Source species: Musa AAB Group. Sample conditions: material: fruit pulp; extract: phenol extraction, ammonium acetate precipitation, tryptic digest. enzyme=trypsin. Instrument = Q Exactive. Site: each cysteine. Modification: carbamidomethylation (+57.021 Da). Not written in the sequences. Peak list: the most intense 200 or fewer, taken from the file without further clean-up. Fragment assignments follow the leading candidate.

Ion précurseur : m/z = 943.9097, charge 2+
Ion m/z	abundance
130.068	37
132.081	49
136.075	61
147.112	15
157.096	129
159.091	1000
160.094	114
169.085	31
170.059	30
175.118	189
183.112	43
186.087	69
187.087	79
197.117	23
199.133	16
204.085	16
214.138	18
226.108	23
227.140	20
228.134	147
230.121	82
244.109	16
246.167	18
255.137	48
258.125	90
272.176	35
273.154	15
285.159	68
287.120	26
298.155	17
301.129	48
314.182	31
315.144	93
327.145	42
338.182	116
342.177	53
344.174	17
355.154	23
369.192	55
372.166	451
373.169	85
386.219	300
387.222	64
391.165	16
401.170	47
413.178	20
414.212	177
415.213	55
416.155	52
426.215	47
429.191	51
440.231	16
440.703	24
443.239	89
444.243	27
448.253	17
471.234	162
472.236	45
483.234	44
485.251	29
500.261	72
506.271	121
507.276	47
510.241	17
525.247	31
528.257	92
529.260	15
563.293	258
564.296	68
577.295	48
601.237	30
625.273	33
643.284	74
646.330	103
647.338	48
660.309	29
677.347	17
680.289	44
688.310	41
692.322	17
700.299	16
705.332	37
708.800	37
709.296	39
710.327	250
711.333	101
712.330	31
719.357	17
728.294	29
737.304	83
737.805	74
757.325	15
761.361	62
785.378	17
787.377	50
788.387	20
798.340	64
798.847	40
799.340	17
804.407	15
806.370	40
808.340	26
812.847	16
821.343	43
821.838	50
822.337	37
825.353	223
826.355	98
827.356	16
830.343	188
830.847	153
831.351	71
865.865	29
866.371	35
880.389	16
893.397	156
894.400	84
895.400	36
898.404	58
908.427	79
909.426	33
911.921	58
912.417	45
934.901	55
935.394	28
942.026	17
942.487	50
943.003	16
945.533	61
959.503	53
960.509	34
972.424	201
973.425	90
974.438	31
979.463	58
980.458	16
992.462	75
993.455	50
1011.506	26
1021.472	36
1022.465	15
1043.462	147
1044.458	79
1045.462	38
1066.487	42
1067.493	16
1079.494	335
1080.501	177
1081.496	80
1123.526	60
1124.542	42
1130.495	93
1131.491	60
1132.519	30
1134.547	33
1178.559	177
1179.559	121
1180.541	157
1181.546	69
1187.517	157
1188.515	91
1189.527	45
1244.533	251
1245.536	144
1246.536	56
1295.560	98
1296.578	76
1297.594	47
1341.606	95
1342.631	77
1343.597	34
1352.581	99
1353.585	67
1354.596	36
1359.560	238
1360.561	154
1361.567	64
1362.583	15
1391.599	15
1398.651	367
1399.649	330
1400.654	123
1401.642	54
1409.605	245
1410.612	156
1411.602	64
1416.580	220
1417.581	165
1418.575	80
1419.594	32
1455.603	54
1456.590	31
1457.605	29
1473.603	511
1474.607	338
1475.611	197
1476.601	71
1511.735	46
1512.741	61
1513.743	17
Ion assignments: 175.118 is y1, 338.182 is y2, 506.271 is y4, 563.293 is y5, 710.327 is y6, 825.353 is y7, 972.424 is y8, 1043.462 is y9, 1130.495 is y10, 1187.517 is y11, 1244.533 is y12, 1359.560 is y13, 680.289 is y13(2+), 1416.580 is y14, 708.800 is y14(2+), 1473.603 is y15, 737.304 is y15(2+), 830.343 is y16(2+), 865.865 is y17(2+), 157.096 is b2, 228.134 is b3, 414.212 is b4, 471.234 is b5, 528.257 is b6, 643.284 is b7, 700.299 is b8, 757.325 is b9, 646.330 is y6-64, 761.361 is y7-64, 908.427 is y8-64, 979.463 is y9-64, 1066.487 is y10-64, 1180.541 is y12-64, 1295.560 is y13-64, 1352.581 is y14-64, 1409.605 is y15-64, 1455.603 is y15-18, 728.294 is y15-18(2+), 821.343 is y16-18(2+), 821.838 is y16-17(2+), 510.241 is b6-18, 625.273 is b7-18, 386.219 is a4, 443.239 is a5, 500.261 is a6, 934.901 is p-18(2+), 244.109 is internal WG, 258.125 is internal AW, 301.129 is internal WGG, 315.144 is internal GAW, 372.166 is internal GAWG, 416.155 is internal WGGN[+0.9840], 136.075 is immonium Y, 159.091 is immonium W, 160.094 is immonium W M+1, 373.169 is internal GAWG M+1, 387.222 is a4 M+1, 415.213 is b4 M+1, 444.243 is a5 M+1, 472.236 is b5 M+1, 507.276 is y4 M+1, 529.260 is b6 M+1, 564.296 is y5 M+1, 647.338 is y6-64 M+1, 709.296 is y14(2+) M+1, 711.333 is y6 M+1, 712.330 is y6 M+2, 737.805 is y15(2+) M+1, 822.337 is y16-17(2+) M+1, 826.355 is y7 M+1, 827.356 is y7 M+2, 830.847 is y16(2+) M+1, 831.351 is y16(2+) M+2, 866.371 is y17(2+) M+1, 909.426 is y8-64 M+1, 935.394 is p-18(2+) M+1, 973.425 is y8 M+1, 1044.458 is y9 M+1, 1045.462 is y9 M+2, 1067.493 is y10-64 M+1, 1131.491 is y10 M+1, 1181.546 is y12-64 M+1, 1188.515 is y11 M+1, 1189.527 is y11 M+2, 1245.536 is y12 M+1, 1246.536 is y12 M+2, 1353.585 is y14-64 M+1, 1354.596 is y14-64 M+2, 1360.561 is y13 M+1, 1361.567 is y13 M+2, 1410.612 is y15-64 M+1, 1417.581 is y14 M+1, 1418.575 is y14 M+2, 1474.607 is y15 M+1, 1475.611 is y15 M+2
Peptide: VGAWGGN[+0.9840]GGSAFDM[+15.9949]GPAYR (almost certain)
Modifications: deamidation on N7 and oxidation on M14; Calculated mass: 1885.8053 Da; Precursor error: -0.3 ppm; Explained intensity: 67%; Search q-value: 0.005; Neutral mass: 1885.805 Da; Residues the ladder does not order: V1-G2, P16-A17